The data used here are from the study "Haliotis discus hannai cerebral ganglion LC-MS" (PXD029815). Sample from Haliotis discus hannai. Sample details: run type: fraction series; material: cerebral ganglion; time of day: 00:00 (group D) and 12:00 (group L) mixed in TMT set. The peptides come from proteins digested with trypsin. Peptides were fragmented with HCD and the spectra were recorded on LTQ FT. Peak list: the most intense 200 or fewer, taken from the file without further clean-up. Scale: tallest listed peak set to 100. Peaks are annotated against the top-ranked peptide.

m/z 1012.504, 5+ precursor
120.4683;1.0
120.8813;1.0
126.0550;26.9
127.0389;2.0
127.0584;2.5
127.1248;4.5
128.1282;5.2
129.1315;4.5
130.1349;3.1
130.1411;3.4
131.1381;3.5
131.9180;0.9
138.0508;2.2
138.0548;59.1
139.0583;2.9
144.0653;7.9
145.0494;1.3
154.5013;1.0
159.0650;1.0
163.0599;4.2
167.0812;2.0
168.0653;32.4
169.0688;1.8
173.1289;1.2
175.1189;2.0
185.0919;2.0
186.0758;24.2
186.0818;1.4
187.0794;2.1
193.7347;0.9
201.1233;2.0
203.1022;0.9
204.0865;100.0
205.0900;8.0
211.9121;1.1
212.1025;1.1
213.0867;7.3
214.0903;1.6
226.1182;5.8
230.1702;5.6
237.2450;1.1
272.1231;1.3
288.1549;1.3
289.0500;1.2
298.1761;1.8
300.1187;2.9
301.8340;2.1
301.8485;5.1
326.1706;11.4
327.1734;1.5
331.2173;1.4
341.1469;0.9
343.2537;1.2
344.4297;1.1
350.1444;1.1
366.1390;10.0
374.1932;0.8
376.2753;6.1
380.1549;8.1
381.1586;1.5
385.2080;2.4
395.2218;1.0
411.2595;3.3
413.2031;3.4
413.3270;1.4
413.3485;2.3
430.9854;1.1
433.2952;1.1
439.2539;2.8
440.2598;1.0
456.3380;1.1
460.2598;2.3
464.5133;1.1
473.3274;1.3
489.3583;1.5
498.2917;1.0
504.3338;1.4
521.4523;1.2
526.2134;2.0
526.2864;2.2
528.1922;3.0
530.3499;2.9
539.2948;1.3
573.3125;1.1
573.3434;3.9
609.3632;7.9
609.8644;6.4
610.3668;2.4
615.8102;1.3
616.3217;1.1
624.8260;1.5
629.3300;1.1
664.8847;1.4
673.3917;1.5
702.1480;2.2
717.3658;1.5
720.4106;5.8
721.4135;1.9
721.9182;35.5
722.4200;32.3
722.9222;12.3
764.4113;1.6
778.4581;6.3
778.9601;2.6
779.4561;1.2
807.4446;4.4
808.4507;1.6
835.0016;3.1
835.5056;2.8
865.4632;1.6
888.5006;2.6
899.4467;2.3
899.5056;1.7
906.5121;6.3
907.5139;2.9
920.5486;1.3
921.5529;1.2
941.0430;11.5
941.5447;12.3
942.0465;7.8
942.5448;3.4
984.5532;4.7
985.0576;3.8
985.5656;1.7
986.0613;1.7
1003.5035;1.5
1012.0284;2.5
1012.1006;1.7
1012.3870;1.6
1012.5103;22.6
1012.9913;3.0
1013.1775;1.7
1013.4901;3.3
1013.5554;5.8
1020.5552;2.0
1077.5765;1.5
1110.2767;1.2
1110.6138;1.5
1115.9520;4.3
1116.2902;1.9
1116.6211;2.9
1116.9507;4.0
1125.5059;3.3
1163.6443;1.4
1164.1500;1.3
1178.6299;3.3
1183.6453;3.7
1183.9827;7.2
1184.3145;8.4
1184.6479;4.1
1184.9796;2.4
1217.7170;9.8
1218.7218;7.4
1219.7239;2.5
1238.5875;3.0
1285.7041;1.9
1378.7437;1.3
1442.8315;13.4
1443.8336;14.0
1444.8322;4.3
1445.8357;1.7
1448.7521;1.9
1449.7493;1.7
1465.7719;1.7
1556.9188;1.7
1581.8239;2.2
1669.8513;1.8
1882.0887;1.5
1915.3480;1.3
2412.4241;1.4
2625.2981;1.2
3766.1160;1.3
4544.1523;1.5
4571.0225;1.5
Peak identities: y1 +K[TMT6plex] 376.2753, y2 +G 433.2952, y3 +P 530.3499, y6 +AYR 920.5486, y9 +PTV 1217.7170, y9^2+ 609.3632, y10^2+ +Q 673.3917, y11 +P 1442.8315, y11^2+ 721.9182, y12^2+ +L 778.4581, y13^2+ +I 835.0016, y15^2+ +PD 941.0430, y16^2+ +S 984.5532, y20^2+ 1163.6443, b1 +[TMT6plex]-T 331.2173, b2 +E 460.2598, b3 +L 573.3434, b4 +F 720.4106, b5 +S 807.4446, b6 +V 906.5121, b7 +N 1020.5552, b8 +G 1077.5765, b9 +T 1178.6299, b11 +SL 1378.7437, b12 +S 1465.7719, y10-17^2+ 664.8847, b6-18 888.5006, b12-17 1448.7521, oxonium HexNAc fragment 138.0548, oxonium HexNAc fragment 144.0653, oxonium HexNAc-2H2O 168.0653, oxonium HexNAc-H2O 186.0758, oxonium HexNAc 204.0865, oxonium HexHexNAc 366.1390, oxonium Hex2HexNAc 528.1922, Y0^3+ 1115.9520, Y1^3+ 1183.6453, int SP-18 167.0812, int SL-28 173.1289, int SP 185.0919, int SL 201.1233, int PD 213.0867, int PQ 226.1182, int SLS 288.1549, int LSP 298.1761, int SPD 300.1187, int PDI 326.1706, int SLSP 385.2080, int LSPD 413.2031, int PDIL 439.2539, tag ion 230.1702, reporter 127.1248, reporter 128.1282, reporter 129.1315, reporter 130.1349, reporter 130.1411, reporter 131.1381, oxonium HexNAc fragment isotope 139.0583, oxonium HexNAc-2H2O isotope 169.0688, oxonium HexNAc-H2O isotope 187.0794, oxonium HexNAc isotope 205.0900, int PD isotope 214.0903, int PDI isotope 327.1734, int PDIL isotope 440.2598, y9^2+ isotope 609.8644, y9^2+ 2nd isotope 610.3668, b4 isotope 721.4135, y11^2+ isotope 722.4200, y11^2+ 2nd isotope 722.9222, y12^2+ isotope 778.9601, y12^2+ 2nd isotope 779.4561, b5 isotope 808.4507, y13^2+ isotope 835.5056, b6 isotope 907.5139, y6 isotope 921.5529, y15^2+ isotope 941.5447, y15^2+ 2nd isotope 942.0465, y15^2+ 3rd isotope 942.5448, y16^2+ isotope 985.0576, y16^2+ 2nd isotope 985.5656, y16^2+ 3rd isotope 986.0613, Y0^3+ isotope 1116.2902, Y0^3+ 2nd isotope 1116.6211, Y0^3+ 3rd isotope 1116.9507, y20^2+ isotope 1164.1500, Y1^3+ isotope 1183.9827, Y1^3+ 2nd isotope 1184.3145, Y1^3+ 3rd isotope 1184.6479, y9 isotope 1218.7218, y9 2nd isotope 1219.7239, y11 isotope 1443.8336, y11 2nd isotope 1444.8322, y11 3rd isotope 1445.8357, b12-17 isotope 1449.7493
Assignment: [TMT6plex]-TELFSVNGTSLSPDILPQPTVAYRPGK[TMT6plex] with an N-glycan of about 1712 Da, composition not settled, taking the precursor as the M+1 isotope peak
How sure: 90%